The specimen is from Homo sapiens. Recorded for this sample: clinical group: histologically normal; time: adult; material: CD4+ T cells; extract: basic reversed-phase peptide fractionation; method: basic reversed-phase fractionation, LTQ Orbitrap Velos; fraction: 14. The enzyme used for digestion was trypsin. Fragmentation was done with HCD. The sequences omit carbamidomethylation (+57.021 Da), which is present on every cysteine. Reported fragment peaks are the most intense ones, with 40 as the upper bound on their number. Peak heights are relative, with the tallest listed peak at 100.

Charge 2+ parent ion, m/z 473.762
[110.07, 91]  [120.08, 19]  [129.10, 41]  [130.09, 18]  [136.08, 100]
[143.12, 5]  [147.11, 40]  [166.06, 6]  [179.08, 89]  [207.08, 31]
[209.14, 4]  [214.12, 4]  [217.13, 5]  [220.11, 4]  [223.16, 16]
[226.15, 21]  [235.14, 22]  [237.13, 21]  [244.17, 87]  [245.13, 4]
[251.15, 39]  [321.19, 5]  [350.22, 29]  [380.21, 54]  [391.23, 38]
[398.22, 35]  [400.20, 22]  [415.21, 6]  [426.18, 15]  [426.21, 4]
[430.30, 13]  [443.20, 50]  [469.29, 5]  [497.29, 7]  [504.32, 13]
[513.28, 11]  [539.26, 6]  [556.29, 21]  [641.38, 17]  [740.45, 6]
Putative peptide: (+43.01)-YVHLFPK
Match probability: 0.99
PTMs: carbamylation on the N-terminus; Theoretical neutral mass: 945.5072 Da; Bond coverage: 6 of 6; Organism: Homo sapiens; Neutral mass: 945.509 Da
Identified fragments: 147.11 (y1); 244.17 (y2); 391.23 (y3); 504.32 (y4); 641.38 (y5); 321.19 (y5^2+); 740.45 (y6); 207.08 (b1); 443.20 (b3); 556.29 (b4); 129.10 (y1-H2O); 130.09 (y1-NH3); 226.15 (y2-H2O); 179.08 (a1); 415.21 (a3); 209.14 (internal-VH-CO); 217.13 (internal-FP-CO); 223.16 (internal-HL-CO); 237.13 (internal-VH); 245.13 (internal-FP); 251.15 (internal-HL); 350.22 (internal-VHL); 398.22 (internal-HLF); 497.29 (internal-VHLF); 110.07 (H immonium); 120.08 (F immonium); 136.08 (Y immonium)